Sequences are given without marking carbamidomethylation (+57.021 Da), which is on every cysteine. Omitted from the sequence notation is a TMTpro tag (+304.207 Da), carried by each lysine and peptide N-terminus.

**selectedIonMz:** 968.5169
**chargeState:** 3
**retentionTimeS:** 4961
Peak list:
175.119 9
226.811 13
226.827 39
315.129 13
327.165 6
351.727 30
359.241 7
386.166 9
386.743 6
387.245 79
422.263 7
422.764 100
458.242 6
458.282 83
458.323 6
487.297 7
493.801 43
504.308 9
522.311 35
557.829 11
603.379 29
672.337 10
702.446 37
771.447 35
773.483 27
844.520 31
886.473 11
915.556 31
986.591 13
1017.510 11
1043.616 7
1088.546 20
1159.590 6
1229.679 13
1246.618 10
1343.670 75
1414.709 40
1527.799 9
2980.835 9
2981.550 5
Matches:
1. QAVVAAAAGADFIAPSAAMDGQVQAIR (confidence 0.99)
Calculated mass: 2902.5296 Da; Intensity explained: 49%; Bond coverage: 21 of 26; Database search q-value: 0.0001; Neutral mass: 2902.529 Da; Stretches of unproven order: Q1-A2, A10-D11, G21-V23, A25-I26
Peak identities:
| m/z | ion |
|---|---|
| 175.119 | y1 |
| 359.241 | y3 |
| 487.297 | y4 |
| 771.447 | y7 |
| 886.473 | y8 |
| 1017.510 | y9 |
| 1088.546 | y10 |
| 1159.590 | y11 |
| 1246.618 | y12 |
| 1343.670 | y13 |
| 672.337 | y13^2+ |
| 1414.709 | y14 |
| 1527.799 | y15 |
| 504.308 | b2 |
| 603.379 | b3 |
| 702.446 | b4 |
| 773.483 | b5 |
| 844.520 | b6 |
| 915.556 | b7 |
| 986.591 | b8 |
| 1043.616 | b9 |
| 1229.679 | b11 |
| 315.129 | internal AGAD |
| 327.165 | internal APSA |

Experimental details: For digestion, trypsin was used. Mass spectrometer used: Orbitrap Fusion Lumos.